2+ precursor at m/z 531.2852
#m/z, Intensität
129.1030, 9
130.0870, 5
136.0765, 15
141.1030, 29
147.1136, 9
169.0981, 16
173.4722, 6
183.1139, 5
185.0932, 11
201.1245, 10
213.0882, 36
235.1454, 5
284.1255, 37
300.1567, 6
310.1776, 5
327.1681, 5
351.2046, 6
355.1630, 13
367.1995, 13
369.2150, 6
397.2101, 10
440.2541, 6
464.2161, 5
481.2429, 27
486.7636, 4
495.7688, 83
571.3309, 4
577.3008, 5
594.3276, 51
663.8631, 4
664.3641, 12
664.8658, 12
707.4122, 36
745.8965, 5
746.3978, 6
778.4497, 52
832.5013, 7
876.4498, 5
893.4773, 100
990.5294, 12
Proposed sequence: APDAIINGYK [confident]
PTMs: none
Formula: C48H76N12O15
Calculated mass: 1060.5553 Da
Bonds covered: 9 of 9
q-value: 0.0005
Source protein: Cysteine desulfurase (nifS, Q1Q2D8)
Neutral mass: 1060.556 Da
Order not fixed by the main ion series: none
Annotated peaks: y1-H2O (129.10) | y1-NH3 (130.09) | Y immonium (136.08) | a2 (141.10) | y1 (147.11) | b2 (169.10) | PD-CO internal (185.09) | PD internal (213.09) | b3 (284.13) | DAI internal (300.16) | y2 (310.18) | a4 (327.17) | b4 (355.16) | y3 (367.20) | PDAI internal (397.21) | y4-NH3 (464.22) | y4 (481.24) | y9-H2O 2+ (486.76) | y9 2+ (495.77) | y5-NH3 (577.30) | y5 (594.33) | y6 (707.41) | y7 (778.45) | y8-NH3 (876.45) | y8 (893.48) | y9 (990.53)

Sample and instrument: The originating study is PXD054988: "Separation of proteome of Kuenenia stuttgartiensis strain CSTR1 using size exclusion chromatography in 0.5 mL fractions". The biological source of the sample is Candidatus Kuenenia stuttgartensis. Recorded for this sample: run type: fraction series; strain: CSTR1; material: cell extract; extract: size exclusion fraction F17 (0.5 mL); fraction: F17. Proteins were digested with trypsin. Instrument used: Orbitrap Fusion. Fragmentation used: HCD.